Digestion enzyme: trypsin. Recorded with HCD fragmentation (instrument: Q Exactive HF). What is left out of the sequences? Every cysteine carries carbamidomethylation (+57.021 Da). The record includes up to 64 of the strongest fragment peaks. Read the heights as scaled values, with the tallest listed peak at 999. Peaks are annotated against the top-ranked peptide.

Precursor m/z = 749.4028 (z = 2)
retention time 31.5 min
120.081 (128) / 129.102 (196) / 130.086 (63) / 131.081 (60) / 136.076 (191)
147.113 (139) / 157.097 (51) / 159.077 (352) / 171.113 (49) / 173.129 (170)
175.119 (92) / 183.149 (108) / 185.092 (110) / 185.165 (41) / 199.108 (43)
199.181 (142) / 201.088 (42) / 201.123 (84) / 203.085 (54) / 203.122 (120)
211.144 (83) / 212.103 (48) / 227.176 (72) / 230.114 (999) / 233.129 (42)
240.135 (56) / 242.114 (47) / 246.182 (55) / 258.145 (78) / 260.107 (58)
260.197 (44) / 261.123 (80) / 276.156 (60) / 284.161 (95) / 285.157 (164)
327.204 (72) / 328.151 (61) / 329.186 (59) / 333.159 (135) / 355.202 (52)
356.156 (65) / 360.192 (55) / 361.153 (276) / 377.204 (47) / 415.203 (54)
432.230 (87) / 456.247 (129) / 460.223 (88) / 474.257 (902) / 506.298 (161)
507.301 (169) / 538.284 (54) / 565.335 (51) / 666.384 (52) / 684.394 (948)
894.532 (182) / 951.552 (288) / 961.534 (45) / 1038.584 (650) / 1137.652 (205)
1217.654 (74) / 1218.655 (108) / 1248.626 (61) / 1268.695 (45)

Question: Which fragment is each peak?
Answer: 147.113 is y(1)+ +K, 276.156 is y(2)+ +E, 377.204 is y(3)+ +T, 474.257 is y(4)+ +P, 684.394 is y(6)+ +PL, 894.532 is y(8)+ +PI, 951.552 is y(9)+ +G, 1038.584 is y(10)+ +S, 1137.652 is y(11)+ +V, 1268.695 is y(12)+ +M, 159.077 is b(2)+ +TG, 230.114 is b(3)+ +A, 361.153 is b(4)+ +M, 460.223 is b(5)+ +V, 129.102 is y(1)-H2O+, 130.086 is y(1)-NH3+, 258.145 is y(2)-H2O+, 456.247 is y(4)-H2O+, 666.384 is y(6)-H2O+, 212.103 is b(3)-H2O+, 131.081 is a(2)+, 333.159 is a(4)+, 432.230 is a(5)+, 171.113 is int(PT-CO), 183.149 is int(PI-CO), 199.108 is int(PT), 203.085 is int(AM), 211.144 is int(PI), 242.114 is int(SGP), 260.107 is int(GAM), 328.151 is int(PTE), 538.284 is int(PLPTE)

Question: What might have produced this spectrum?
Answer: TGAMVSGPIPLPTEK
Reliability: confident, 99%

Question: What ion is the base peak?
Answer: m/z 230.114 is assigned as b(3)+, that is, the first 3 residues (TGA), charge 1+.

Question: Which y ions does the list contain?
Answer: y1, y2, y3, y4, y6, y8, y9, y10, y11 and y12.